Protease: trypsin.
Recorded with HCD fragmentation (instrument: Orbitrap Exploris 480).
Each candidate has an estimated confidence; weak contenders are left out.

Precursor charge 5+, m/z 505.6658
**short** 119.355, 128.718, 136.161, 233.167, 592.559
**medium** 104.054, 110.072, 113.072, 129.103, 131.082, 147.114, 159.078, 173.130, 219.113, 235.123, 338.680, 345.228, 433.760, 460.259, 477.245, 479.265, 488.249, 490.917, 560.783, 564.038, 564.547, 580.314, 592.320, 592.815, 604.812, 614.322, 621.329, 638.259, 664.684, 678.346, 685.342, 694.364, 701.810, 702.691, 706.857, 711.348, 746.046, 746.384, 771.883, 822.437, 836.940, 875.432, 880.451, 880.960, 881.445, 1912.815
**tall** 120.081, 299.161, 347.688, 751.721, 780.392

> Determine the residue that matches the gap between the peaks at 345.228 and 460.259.
Measured gap 115.031 versus residue mass 115.027: a match to aspartate (D).

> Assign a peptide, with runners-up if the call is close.
ASLFNTQRIDHLYRDPHDIGR 0.99

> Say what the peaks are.
347.688 -> y6(2+), 120.081 -> immonium F, 751.721 -> y18(3+), 299.161 -> y5(2+), 702.691 -> y17(3+), 345.228 -> y3, 460.259 -> y4, 131.082 -> a2, 664.684 -> y16(3+), 479.265 -> internal-IDHL, 159.078 -> b2, 621.329 -> y10(2+), 110.072 -> immonium H, 694.364 -> y6, 338.680 -> y6-H2O(2+), 235.123 -> internal-PH

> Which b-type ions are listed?
b2.

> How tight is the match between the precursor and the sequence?
Error in ppm: +7.7 (calculated m/z 505.6619).

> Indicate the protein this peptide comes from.
GDP-mannose 4,6-dehydratase (gmd, A0A4P6HLG2, Solidesulfovibrio carbinolicus), residues 37 to 57.